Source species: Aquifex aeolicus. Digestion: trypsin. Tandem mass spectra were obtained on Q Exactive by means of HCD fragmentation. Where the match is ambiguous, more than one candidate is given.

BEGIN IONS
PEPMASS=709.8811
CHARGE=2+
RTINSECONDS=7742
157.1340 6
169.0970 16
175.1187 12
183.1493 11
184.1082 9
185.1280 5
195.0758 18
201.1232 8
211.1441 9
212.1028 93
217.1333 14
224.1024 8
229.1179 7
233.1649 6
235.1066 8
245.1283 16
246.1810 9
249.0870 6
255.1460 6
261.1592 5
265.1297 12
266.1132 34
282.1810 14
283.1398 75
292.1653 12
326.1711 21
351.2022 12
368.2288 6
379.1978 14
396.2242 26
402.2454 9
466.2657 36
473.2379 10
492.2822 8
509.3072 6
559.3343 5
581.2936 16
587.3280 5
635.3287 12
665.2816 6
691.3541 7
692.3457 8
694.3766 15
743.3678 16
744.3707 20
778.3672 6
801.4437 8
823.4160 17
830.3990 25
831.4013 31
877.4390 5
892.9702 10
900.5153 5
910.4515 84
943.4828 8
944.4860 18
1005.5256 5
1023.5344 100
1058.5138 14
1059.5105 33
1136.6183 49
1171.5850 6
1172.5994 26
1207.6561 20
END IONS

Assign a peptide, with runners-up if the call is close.
NPAILSEIDGYVK
Estimated probability: 99%

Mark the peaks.
157.1340: internal AI-CO, 169.0970: internal PA, 184.1082: a(2), 185.1280: internal AI, 195.0758: b(2)-NH3, 201.1232: internal LS, 212.1028: b(2), 229.1179: internal ID, 246.1810: y(2), 255.1460: a(3), 265.1297: b(3)-H2O, 266.1132: b(3)-NH3, 282.1810: internal PAI, 283.1398: b(3), 368.2288: a(4), 379.1978: b(4)-NH3, 396.2242: b(4), 466.2657: y(4), 492.2822: b(5)-NH3, 509.3072: b(5), 581.2936: y(5), 694.3766: y(6), 823.4160: y(7), 910.4515: y(8), 1005.5256: y(9)-H2O, 1023.5344: y(9), 1136.6183: y(10), 1207.6561: y(11)
Looks chimeric with: FPLDISPEDLNR [z=2] - 175.1187: y(1), 245.1283: b(2), 402.2454: y(3), 473.2379: b(4), 743.3678: y(6), 830.3990: y(7), 943.4828: y(8), 1058.5138: y(9)